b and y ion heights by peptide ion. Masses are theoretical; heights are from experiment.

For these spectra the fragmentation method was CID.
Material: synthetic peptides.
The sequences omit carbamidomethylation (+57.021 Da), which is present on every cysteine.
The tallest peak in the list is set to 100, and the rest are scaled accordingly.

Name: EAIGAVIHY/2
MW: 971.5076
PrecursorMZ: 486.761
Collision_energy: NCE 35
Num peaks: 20
182.0812 4 y(1)
201.0870 6 b(2)
266.1499 1 y(4)^2
314.1711 5 b(3)
319.1401 19 y(2)
330.1792 1 y(6)^2
371.1925 1 b(4)
386.7213 34 y(7)^2
396.2242 11 b(8)^2
422.2398 1 y(8)^2
432.2242 37 y(3)
442.2296 3 b(5)
531.2925 100 y(4)
541.2980 2 b(6)
602.3297 11 y(5)
654.3821 1 b(7)
659.3511 38 y(6)
772.4352 9 y(7)
791.4410 4 b(8)
843.4723 1 y(8)

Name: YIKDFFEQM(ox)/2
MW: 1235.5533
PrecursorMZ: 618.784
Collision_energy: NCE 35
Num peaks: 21
166.0532 1 y(1)
277.1547 41 b(2)
294.1118 19 y(2)
334.1761 1 b(5)^2
405.2496 37 b(3)
407.7103 1 b(6)^2
423.1544 13 y(3)
472.2316 2 b(7)^2
480.7102 2 y(7)^2
520.2766 13 b(4)
536.2609 5 b(8)^2
537.2523 2 y(8)^2
570.2228 39 y(4)
667.3450 41 b(5)
717.2913 9 y(5)
814.4134 45 b(6)
832.3182 35 y(6)
943.4560 50 b(7)
960.4131 100 y(7)
1071.5145 38 b(8)
1073.4972 3 y(8)

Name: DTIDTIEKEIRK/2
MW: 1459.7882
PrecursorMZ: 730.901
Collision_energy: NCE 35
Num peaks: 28
217.0819 2 b(2)
303.2139 4 y(2)
330.1660 6 b(3)
401.7427 1 y(6)^2
416.2980 31 y(3)
445.1929 11 b(4)
458.2847 2 y(7)^2
508.8086 34 y(8)^2
523.2560 1 b(9)^2
545.3406 24 y(4)
546.2406 14 b(5)
566.3220 20 y(9)^2
622.8641 28 y(10)^2
657.8486 56 b(11)^2
659.3246 6 b(6)
673.3879 100 y(11)^2
673.4355 100 y(5)
788.3672 6 b(7)
802.4781 42 y(6)
915.5622 18 y(7)
916.4622 7 b(8)
1016.6099 18 y(8)
1045.5048 26 b(9)
1131.6368 20 y(9)
1158.5889 4 b(10)
1244.7208 1 y(10)
1314.6899 1 b(11)
1345.7686 1 y(11)

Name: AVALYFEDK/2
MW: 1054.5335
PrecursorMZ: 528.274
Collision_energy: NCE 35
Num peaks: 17
171.1128 15 b(2)
242.1499 16 b(3)
262.1397 3 y(2)
351.1607 1 y(5)^2
355.2340 15 b(4)
391.1823 4 y(3)
443.2213 11 y(7)^2
492.7555 2 y(8)^2
518.2973 16 b(5)
538.2507 18 y(4)
665.3657 4 b(6)
701.3141 54 y(5)
794.4083 3 b(7)
814.3981 26 y(6)
885.4352 100 y(7)
909.4352 2 b(8)
984.5037 1 y(8)